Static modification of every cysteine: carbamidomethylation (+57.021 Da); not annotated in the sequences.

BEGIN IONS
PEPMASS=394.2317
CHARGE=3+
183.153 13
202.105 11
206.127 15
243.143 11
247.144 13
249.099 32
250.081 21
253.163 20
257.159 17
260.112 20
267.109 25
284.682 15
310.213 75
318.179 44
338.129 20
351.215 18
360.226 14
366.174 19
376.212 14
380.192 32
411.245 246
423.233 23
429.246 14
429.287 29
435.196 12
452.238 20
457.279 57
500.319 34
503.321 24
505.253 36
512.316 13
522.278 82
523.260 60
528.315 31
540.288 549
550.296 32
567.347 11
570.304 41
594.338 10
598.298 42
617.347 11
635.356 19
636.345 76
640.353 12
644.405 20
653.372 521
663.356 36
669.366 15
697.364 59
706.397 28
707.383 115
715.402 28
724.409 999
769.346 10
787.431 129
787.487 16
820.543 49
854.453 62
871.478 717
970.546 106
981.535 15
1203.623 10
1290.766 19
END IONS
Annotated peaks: [(411.245, "y3 +HVR"), (206.127, "y3 2+"), (540.288, "y4 +E"), (653.372, "y5 +L"), (724.409, "y6 +A"), (871.478, "y7 +F"), (970.546, "y8 +V"), (310.213, "b3 +PIV"), (457.279, "b4 +F"), (528.315, "b5 +A"), (257.159, "y2-NH3"), (522.278, "y4-H2O"), (523.260, "y4-NH3"), (635.356, "y5-H2O"), (636.345, "y5-NH3"), (706.397, "y6-H2O"), (707.383, "y6-NH3"), (854.453, "y7-NH3"), (429.287, "a4"), (500.319, "a5"), (247.144, "internal-VF"), (249.099, "internal-EH-H2O"), (267.109, "internal-EH"), (318.179, "internal-VFA"), (360.226, "internal-IVF"), (366.174, "internal-EHV"), (380.192, "internal-LEH")]
Peptide candidates:
#1 PIVFALEHVR (almost certain, 99%)
Precursor error: -2.7 ppm | Backbone bonds with an ion: 6 of 9 | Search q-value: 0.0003 | Species: Mus musculus | Observed mass: 1179.673 Da | Residues the ladder does not order: P1-I2, H8-R10

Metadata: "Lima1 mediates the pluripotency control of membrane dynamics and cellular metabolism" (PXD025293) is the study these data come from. Source species: Mus musculus. Sample conditions: treatment: proximity-dependent biotinylation of Lima1 interactors; extract: anti-biotin antibody enrichment of biotinylated peptides. Proteolysis: trypsin. MS instrument: timsTOF Pro. Where isotope peaks gave a fragment's charge, it was converted to its singly charged m/z.